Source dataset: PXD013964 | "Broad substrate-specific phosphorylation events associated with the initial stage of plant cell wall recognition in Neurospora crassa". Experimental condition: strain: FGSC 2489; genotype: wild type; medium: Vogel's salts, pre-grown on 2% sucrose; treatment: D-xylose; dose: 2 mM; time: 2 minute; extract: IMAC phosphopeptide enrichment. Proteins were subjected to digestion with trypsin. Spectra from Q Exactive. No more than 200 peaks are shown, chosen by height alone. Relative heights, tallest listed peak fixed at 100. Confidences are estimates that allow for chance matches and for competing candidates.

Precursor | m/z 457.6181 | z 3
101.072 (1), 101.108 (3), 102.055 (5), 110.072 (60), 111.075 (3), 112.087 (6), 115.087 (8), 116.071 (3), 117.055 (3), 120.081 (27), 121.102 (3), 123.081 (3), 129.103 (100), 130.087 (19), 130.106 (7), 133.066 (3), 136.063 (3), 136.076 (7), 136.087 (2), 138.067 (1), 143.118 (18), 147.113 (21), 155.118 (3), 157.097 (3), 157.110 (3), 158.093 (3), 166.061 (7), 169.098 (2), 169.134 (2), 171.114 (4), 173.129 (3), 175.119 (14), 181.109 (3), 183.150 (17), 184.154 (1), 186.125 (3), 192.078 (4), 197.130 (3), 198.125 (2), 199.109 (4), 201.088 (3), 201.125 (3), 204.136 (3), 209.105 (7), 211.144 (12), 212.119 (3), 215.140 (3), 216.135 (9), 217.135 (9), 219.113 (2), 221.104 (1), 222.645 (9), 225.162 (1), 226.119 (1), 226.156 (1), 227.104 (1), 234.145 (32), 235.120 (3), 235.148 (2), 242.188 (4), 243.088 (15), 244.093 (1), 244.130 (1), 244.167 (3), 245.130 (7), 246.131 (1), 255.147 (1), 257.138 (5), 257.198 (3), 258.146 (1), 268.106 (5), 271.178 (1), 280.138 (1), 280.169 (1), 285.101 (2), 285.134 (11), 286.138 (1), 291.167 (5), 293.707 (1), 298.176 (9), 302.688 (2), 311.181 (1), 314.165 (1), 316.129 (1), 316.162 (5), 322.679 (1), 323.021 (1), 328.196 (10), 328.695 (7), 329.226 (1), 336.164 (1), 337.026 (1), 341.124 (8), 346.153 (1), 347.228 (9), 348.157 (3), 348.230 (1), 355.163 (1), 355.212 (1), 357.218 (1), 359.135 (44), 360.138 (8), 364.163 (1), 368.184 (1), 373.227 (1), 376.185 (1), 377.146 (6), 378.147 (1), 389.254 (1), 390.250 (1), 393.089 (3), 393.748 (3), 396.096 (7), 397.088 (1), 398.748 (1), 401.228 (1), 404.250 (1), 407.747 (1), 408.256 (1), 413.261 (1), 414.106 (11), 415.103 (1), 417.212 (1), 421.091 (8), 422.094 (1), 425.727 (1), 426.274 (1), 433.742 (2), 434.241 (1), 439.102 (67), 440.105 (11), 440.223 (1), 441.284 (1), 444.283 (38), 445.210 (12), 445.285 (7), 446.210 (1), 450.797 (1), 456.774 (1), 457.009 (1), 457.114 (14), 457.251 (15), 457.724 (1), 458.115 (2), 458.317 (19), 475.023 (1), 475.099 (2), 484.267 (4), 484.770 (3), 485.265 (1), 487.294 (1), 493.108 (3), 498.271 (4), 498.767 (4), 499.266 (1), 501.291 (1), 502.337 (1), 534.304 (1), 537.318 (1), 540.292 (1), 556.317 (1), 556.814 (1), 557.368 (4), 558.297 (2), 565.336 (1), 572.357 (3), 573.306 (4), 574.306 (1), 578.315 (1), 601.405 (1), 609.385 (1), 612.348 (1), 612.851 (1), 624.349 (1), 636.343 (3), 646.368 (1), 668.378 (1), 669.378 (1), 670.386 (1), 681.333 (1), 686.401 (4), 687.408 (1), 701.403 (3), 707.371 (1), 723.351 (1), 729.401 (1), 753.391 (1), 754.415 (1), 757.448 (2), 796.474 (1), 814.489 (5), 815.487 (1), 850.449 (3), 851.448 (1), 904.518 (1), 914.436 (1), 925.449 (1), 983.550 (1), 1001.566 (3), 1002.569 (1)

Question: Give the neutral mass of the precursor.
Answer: 1369.832 Da, from (m/z − 1.00728) × 3.

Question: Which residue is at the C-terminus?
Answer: Lysine [K].

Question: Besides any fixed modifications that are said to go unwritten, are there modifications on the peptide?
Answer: No reportable modification.

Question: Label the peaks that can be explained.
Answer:
K immonium 101.108
E immonium 102.055
F immonium 120.081
y1-H2O 129.103
y1-NH3 130.087
y1-H2O isotope 130.106
y1 147.113
y2-H2O 216.135
y4 2+ 222.645
b2-NH3 225.162
y2 234.145
y2 isotope 235.148
b2 242.188
internal PLS 298.176
y3 347.228
internal FAE 348.157
y3 isotope 348.230
internal KPF 373.227
b7 2+ 407.747
y4-H2O 426.274
y4 444.283
internal PFAE 445.210
y4 isotope 445.285
internal PFAE isotope 446.210
y9 2+ 501.291
y5 557.368
internal PFAEI 558.297
y10 2+ 565.336
y6-NH3 669.378
y7 757.448
b7-H2O 796.474
b7 814.489
b7 isotope 815.487
y8 904.518
y9-H2O 983.550
y9 1001.566
y9 isotope 1002.569

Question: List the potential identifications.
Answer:
1) LKKPFAEIPLSK, probability 0.99

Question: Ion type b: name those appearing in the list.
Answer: b2 and b7.

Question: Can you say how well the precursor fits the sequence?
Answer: The deviation from the calculated m/z of 457.6184 is -0.6 ppm.

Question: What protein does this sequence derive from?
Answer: Fatty acid synthase subunit alpha (cel-1, V5IMT9), residues 156 to 167.